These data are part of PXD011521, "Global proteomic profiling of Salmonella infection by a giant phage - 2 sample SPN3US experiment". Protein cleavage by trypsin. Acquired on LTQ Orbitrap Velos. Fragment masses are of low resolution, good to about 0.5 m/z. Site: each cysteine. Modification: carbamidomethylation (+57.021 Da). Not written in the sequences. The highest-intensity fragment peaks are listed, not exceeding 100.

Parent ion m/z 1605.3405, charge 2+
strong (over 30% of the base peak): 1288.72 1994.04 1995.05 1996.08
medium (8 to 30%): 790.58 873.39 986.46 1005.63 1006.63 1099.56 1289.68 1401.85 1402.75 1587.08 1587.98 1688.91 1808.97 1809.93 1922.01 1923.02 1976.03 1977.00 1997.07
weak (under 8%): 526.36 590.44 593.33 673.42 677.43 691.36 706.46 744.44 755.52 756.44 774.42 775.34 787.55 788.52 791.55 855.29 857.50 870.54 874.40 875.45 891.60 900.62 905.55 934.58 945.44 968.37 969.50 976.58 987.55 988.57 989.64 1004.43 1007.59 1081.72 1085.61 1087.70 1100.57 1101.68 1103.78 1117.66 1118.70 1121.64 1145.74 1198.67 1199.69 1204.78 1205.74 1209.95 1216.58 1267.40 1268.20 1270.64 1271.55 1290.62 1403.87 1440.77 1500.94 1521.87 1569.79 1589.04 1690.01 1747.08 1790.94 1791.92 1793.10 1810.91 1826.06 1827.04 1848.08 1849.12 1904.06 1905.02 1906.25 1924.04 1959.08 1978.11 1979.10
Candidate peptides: {"EALTFDDVLLVPAHSTVLPNTADLSTQLTK": 0.98}
PTMs: none | Monoisotopic mass: 3208.6867 Da | Precursor mass error: -6.3 ppm | Matched intensity: 62% | Cleavages seen: 11 of 29 | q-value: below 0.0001 | Precursor neutral mass: 3208.666 Da | Order not fixed by the main ion series: E1-L9, P12-A13, S15-T16, P19-A22, L24-S25, T26-K30
Assigned peaks: 590.44 is y5; 774.42 is b7-18; 790.58 is y7; 791.55 is y7 iso1; 873.39 is b8-18; 905.55 is y8; 986.46 is b9-18; 987.55 is b9-18 iso1; 1004.43 is b9; 1099.56 is b10-18; 1117.66 is b10; 1118.70 is b10 iso1; 1198.67 is b11-18; 1199.69 is b11-18 iso1; 1216.58 is b11; 1270.64 is y12-18; 1271.55 is y12-18 iso1; 1288.72 is y12; 1289.68 is y12 iso1; 1401.85 is y13; 1402.75 is y13 iso1; 1500.94 is y14; 1521.87 is b14; 1688.91 is y16; 1690.01 is y16 iso1; 1790.94 is b17-18; 1791.92 is b17-18 iso1; 1808.97 is b17; 1809.93 is b17 iso1; 1826.06 is y17; 1827.04 is y17 iso1; 1904.06 is b18-18; 1905.02 is b18-18 iso1; 1922.01 is b18; 1923.02 is b18 iso1; 1976.03 is y19-18; 1994.04 is y19; 1995.05 is y19 iso1